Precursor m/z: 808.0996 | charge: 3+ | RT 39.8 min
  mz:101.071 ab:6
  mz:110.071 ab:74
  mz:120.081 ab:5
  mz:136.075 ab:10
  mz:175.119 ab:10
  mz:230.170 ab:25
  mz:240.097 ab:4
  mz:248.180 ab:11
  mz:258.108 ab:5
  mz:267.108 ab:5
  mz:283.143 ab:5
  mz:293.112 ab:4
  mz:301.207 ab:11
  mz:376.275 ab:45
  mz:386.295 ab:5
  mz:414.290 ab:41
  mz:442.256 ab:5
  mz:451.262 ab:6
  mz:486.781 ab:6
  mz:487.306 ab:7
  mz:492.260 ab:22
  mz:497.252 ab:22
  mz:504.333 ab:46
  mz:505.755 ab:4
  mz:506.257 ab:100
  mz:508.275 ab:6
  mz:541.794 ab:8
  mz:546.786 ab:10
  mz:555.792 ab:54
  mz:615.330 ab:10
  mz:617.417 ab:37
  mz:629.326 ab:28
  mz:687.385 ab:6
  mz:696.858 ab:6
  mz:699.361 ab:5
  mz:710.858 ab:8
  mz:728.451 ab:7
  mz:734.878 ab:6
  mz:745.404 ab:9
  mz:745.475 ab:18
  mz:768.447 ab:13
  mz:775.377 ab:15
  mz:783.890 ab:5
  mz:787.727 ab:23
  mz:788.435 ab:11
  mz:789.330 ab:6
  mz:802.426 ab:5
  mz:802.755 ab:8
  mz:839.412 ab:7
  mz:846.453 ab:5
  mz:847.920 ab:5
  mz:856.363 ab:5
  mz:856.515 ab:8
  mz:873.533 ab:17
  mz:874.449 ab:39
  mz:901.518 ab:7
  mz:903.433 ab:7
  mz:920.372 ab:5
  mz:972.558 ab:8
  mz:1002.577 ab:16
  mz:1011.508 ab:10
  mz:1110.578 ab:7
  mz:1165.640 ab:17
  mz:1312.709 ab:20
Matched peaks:
ion	m/z
y1	376.275
y2	504.333
y3	617.417
y4	745.475
y5	873.533
y6	1002.577
y7	1165.640
y8	1312.709
b1	301.207
b2	414.290
b4	745.404
b5	874.449
b6	1011.508
b6 2+	506.257
b7	1110.578
b7 2+	555.792
b8 2+	629.326
b9 2+	710.858
b10 2+	775.377
b11 2+	839.412
b12 2+	903.433
y2-NH3	487.306
y4-NH3	728.451
y5-NH3	856.515
b6-H2O 2+	497.252
b7-H2O 2+	546.786
a2	386.295
a5	846.453
precursor-NH3 3+	802.426
int EQ-H2O	240.097
int EQ	258.108
int EH	267.108
int YE	293.112
immonium Q	101.071
immonium H	110.071
immonium F	120.081
immonium Y	136.075
cleaved tag	230.170
precursor-NH3 3+ iso1	802.755
ID: (+229.16)-ALW(+15.99)EEHVFYEQQLQK(+229.16) (prob. 75%)

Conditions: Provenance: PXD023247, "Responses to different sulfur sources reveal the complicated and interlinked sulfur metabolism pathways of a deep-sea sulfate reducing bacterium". The origin of the sample is Oceanidesulfovibrio marinus. Conditions of this sample: run type: fraction series; strain: CS1; material: cells. The proteins had been digested by trypsin. Fragmentation: HCD; instrument: Q Exactive Plus.